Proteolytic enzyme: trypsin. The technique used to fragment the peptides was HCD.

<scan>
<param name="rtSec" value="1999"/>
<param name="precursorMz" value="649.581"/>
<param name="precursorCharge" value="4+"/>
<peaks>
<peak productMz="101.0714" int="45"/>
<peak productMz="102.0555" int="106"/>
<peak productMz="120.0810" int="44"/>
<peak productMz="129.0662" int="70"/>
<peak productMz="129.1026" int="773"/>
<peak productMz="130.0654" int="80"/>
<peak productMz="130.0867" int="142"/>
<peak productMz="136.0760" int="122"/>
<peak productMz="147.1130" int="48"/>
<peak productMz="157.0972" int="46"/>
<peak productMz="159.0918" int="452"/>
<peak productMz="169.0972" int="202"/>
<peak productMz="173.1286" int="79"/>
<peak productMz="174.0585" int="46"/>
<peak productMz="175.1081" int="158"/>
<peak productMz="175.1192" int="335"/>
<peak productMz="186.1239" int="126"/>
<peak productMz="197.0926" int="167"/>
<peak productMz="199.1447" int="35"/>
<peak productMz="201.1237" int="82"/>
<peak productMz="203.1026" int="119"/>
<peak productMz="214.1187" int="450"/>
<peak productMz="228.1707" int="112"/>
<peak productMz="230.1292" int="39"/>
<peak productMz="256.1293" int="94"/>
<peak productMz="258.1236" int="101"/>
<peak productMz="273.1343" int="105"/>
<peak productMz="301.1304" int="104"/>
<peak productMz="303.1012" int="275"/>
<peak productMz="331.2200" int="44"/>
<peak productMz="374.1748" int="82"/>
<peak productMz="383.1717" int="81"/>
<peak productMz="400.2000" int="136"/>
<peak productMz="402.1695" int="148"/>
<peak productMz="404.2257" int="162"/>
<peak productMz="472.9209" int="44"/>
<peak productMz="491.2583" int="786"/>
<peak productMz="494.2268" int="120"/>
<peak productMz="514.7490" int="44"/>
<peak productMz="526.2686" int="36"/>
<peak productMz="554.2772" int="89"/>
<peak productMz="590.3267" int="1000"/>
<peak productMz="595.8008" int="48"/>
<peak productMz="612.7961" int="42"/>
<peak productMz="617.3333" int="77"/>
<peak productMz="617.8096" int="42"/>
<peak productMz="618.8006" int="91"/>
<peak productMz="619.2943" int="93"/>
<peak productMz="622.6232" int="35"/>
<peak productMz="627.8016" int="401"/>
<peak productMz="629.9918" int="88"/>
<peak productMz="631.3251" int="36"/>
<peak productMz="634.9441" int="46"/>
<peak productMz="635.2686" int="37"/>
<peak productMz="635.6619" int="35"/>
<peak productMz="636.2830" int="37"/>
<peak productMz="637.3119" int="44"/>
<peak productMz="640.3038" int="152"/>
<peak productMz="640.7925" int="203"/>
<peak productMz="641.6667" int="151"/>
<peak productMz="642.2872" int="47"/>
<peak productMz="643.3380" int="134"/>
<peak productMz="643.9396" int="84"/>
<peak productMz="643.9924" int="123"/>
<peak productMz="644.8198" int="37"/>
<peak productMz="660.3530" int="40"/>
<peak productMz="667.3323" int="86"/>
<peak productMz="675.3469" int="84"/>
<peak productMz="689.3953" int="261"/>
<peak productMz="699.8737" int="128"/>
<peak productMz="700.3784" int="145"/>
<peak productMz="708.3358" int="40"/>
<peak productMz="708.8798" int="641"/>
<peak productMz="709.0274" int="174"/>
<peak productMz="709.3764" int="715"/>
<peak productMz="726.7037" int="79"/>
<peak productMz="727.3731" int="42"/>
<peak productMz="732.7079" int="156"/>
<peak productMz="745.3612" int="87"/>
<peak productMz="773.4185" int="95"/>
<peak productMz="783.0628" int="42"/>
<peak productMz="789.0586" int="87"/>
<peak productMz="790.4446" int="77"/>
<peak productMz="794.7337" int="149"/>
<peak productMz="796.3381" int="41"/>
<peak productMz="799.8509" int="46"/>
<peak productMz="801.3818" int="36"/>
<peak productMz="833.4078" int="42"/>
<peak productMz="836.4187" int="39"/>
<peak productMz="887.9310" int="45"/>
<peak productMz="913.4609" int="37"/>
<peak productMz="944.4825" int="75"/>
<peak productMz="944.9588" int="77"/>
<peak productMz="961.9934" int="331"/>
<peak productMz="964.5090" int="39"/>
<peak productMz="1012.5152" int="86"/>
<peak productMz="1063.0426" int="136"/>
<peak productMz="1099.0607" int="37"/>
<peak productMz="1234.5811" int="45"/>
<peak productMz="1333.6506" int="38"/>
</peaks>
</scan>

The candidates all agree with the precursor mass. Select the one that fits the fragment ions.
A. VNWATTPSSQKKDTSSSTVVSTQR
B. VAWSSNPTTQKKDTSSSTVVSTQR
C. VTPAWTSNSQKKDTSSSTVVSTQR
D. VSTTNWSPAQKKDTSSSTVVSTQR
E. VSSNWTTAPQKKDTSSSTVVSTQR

Option A.

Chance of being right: 0.99
Ions assigned:
175.1192,y1
404.2257,y3
491.2583,y4
590.3267,y5
689.3953,y6
790.4446,y7
964.5090,y9
526.2686,y10 2+
913.4609,y17 2+
961.9934,y18 2+
641.6667,y18 3+
1012.5152,y19 2+
675.3469,y19 3+
1063.0426,y20 2+
709.0274,y20 3+
732.7079,y21 3+
794.7337,y22 3+
214.1187,b2
400.2000,b3
773.4185,y7-NH3
197.0926,b2-NH3
383.1717,b3-NH3
554.2772,b5-H2O
944.9588,b18-H2O 2+
186.1239,a2
173.1286,TV-CO internal
175.1081,TT-CO internal
199.1447,VV internal
201.1237,TV internal
203.1026,TT internal
230.1292,WA-CO internal
258.1236,WA internal
273.1343,NW-CO internal
301.1304,NW internal
101.0714,immonium Q
159.0918,immonium W